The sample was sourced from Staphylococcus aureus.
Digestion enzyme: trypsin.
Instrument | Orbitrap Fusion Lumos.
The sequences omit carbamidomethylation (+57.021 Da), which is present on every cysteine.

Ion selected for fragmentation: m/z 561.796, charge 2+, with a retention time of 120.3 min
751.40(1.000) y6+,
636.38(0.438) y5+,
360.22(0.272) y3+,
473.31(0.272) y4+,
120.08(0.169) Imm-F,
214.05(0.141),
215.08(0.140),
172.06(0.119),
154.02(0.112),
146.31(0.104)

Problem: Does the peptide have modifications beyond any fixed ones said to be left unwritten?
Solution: Yes, the peptide is modified: cyclisation to pyroglutamate on the N-terminus.

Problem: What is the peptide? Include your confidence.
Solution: (pyro)-QFIDYLNVK, confident, 99%

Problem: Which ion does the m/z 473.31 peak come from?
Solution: It is y4+ at m/z 473.31: the last 4 residues (LNVK), charge 1+.

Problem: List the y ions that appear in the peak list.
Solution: y3, y4, y5 and y6.

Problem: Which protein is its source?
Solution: Acid sugar phosphatase (nagD, Q99VE8), residues 27 to 35.